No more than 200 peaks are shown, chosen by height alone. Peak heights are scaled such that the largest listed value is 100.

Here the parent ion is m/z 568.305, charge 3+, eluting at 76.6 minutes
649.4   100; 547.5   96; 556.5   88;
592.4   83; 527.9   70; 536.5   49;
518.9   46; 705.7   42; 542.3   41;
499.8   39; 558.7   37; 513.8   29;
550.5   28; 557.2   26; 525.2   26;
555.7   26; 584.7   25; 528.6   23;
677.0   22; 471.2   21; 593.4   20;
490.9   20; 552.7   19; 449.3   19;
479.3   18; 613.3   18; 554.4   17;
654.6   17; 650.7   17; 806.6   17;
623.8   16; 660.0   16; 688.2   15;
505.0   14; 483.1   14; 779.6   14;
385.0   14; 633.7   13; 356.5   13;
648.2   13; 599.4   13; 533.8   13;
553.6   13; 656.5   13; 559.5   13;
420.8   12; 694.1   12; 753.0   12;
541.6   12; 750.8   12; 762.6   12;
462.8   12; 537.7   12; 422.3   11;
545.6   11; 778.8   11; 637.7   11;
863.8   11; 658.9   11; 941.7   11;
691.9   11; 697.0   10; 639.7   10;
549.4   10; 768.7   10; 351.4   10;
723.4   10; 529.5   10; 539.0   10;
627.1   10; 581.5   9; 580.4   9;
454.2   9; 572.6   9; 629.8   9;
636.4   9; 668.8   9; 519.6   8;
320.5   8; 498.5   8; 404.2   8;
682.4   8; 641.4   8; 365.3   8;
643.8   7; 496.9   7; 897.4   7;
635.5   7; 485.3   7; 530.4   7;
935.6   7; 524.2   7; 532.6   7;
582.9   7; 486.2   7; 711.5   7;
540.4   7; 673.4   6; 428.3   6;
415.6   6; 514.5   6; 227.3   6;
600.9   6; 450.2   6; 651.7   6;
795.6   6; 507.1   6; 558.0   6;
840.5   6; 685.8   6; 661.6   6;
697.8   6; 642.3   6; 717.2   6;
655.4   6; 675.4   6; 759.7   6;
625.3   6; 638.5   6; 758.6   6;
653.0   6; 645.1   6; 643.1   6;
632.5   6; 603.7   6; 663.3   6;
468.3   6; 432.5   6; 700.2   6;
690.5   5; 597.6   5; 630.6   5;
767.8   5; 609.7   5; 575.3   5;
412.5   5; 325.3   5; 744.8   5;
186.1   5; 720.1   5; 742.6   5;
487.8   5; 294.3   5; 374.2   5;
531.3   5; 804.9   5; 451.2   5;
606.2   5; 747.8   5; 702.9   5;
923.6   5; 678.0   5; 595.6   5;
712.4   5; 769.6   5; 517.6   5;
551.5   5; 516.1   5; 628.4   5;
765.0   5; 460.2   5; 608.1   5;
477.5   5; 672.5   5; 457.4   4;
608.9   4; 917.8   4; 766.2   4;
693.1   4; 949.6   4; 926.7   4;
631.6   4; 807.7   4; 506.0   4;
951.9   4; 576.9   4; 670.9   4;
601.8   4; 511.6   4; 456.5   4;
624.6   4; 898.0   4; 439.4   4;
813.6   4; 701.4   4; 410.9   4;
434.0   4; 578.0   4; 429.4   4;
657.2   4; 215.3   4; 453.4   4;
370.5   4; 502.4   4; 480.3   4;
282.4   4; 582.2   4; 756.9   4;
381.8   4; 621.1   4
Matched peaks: 547.5 [b(10)-H2O^2]; 556.5 [b(10)^2]; 592.4 [y(5)]; 705.7 [b(13)^2 or y(6)]; 542.3 [b(5)]; 499.8 [b(9)^2]; 593.4 [y(5)+i]; 449.3 [b(8)^2]; 479.3 [y(4)]; 806.6 [y(7)]; 385.0 [b(7)^2]; 581.5 [y(10)^2]; 365.3 [y(3)]; 935.6 [y(8)]; 807.7 [y(7)+i]; 480.3 [y(4)+i]
Proposed sequence: [+57.0215]-LKGADPEETILNAFK (confidence 35%) or LK[+57.0215]GADPEETILNAFK (confidence 25%) or LKGAD[+57.0215]PEETILNAFK (confidence 15%)
Observed mass: 1701.893 Da

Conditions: Source organism: Mus musculus. Experimental condition: strain: C57BL/6J; material: soleus muscle; treatment: hindlimb unloading. The protease used was trypsin. The measurements were made on LTQ Orbitrap Elite. Fragments were measured at unit resolution, so match them within 0.5 m/z.